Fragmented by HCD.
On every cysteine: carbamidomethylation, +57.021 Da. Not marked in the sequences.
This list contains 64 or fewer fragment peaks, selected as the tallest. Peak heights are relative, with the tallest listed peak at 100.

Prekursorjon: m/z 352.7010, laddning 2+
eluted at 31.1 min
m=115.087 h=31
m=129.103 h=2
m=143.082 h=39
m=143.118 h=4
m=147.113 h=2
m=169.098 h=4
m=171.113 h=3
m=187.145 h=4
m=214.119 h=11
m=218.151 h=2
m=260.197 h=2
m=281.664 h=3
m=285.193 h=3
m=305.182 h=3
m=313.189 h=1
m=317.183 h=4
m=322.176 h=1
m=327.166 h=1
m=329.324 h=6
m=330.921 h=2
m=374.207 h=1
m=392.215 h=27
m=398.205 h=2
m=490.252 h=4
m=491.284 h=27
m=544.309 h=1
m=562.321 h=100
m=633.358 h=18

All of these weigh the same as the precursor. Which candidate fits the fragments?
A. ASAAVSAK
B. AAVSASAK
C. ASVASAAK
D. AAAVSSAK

Select D (AAAVSSAK). Ion matches (b and y): 5 for A, 8 for B, 4 for C and 12 for D.

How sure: 99%
Peak annotations: 562.321 y6 | 143.082 b2 | 115.087 a2 | 392.215 y4 | 491.284 y5 | 633.358 y7 | 214.119 b3 | 143.118 internal AV-CO | 317.183 y7^2+ | 305.182 y3 | 171.113 internal AV | 281.664 y6^2+ | 285.193 a4 | 218.151 y2 | 129.103 y1-H2O | 147.113 y1 | 544.309 y6-H2O | 313.189 b4 | 374.207 y4-H2O